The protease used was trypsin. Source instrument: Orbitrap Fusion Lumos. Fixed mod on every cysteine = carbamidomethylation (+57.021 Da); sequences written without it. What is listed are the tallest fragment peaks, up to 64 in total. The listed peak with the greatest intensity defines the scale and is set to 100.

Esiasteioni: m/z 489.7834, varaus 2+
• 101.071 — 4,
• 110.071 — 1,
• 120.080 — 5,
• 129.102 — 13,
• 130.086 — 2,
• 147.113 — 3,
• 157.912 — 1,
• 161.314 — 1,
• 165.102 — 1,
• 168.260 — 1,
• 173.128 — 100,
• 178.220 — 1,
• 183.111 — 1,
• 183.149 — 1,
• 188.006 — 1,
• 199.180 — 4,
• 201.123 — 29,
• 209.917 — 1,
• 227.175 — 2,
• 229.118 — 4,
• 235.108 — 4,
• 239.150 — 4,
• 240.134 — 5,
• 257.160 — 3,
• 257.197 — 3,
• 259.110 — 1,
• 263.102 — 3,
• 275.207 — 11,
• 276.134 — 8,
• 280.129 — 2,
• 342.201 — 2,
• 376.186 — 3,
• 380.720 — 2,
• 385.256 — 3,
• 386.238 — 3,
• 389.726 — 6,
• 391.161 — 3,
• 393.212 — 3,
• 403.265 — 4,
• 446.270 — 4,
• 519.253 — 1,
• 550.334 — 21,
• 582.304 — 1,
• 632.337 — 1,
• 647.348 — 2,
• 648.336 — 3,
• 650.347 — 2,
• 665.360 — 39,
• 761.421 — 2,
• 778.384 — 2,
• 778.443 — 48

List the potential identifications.
SLIDFQKK (99%)

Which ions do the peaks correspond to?
m/z 147.113: y1
m/z 275.207: y2
m/z 403.265: y3
m/z 550.334: y4
m/z 665.360: y5
m/z 778.443: y6
m/z 389.726: y6++
m/z 446.270: y7++
m/z 201.123: b2
m/z 129.102: y1-H2O
m/z 130.086: y1-NH3
m/z 257.197: y2-H2O
m/z 385.256: y3-H2O
m/z 386.238: y3-NH3
m/z 647.348: y5-H2O
m/z 648.336: y5-NH3
m/z 761.421: y6-NH3
m/z 380.720: y6-H2O++
m/z 183.111: b2-H2O
m/z 173.128: a2
m/z 199.180: internal LI-CO
m/z 227.175: internal LI
m/z 229.118: internal ID
m/z 235.108: internal DF-CO
m/z 257.160: internal QK
m/z 263.102: internal DF
m/z 276.134: internal FQ
m/z 342.201: internal LID
m/z 376.186: internal IDF
m/z 391.161: internal DFQ
m/z 519.253: internal DFQK
m/z 101.071: imm(Q)
m/z 120.080: imm(F)

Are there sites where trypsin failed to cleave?
The number of missed sites is 1: after K7.

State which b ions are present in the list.
b2.

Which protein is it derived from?
Hypothetical lipoprotein (Fjoh_4343, A5FBR6), residues 133 to 140.

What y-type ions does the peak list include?
y1, y2, y3, y4, y5, y6 and y7.